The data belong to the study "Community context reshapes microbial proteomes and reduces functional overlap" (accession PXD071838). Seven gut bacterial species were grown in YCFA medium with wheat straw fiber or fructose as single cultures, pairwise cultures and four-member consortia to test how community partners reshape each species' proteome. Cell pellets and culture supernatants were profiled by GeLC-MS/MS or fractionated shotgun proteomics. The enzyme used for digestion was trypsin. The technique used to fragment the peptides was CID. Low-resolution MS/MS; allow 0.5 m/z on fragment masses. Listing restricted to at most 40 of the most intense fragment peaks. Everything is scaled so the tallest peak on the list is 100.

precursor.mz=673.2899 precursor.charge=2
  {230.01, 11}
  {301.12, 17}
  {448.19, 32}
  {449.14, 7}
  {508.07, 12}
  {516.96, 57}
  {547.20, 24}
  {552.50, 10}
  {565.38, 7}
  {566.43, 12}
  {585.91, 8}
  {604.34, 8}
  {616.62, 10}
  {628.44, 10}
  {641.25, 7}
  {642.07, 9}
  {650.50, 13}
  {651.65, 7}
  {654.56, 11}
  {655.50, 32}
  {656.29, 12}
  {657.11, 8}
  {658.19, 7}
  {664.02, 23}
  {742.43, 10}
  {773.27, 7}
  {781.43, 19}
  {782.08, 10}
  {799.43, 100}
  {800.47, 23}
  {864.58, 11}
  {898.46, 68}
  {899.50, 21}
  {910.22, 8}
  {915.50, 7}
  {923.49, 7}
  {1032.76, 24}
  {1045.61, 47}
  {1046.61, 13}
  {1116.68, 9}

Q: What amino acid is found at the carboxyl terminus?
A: Lysine (K).

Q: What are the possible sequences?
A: NDAFVGFM[Oxidation]GEDK (0.99)

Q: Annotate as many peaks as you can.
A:
m/z 230.01: b(2)
m/z 301.12: b(3)
m/z 448.19: y(4) or b(4)
m/z 547.20: b(5)
m/z 604.34: b(6)
m/z 616.62: y(11)^2
m/z 742.43: y(6)
m/z 781.43: y(7)-18
m/z 799.43: y(7)
m/z 800.47: y(7)+i
m/z 898.46: y(8)
m/z 899.50: y(8)+i
m/z 1045.61: y(9)
m/z 1046.61: y(9)+i
m/z 1116.68: y(10)

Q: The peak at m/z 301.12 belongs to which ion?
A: mz=301.12; ion=b(3); description=the first 3 residues (NDA), charge 1+

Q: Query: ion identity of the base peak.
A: mz=799.43; ion=y(7); description=the last 7 residues (GFMGEDK), charge 1+

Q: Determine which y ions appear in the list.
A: y6, y7, y8, y9, y10 and y11.

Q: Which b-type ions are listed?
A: b2, b3, b5 and b6.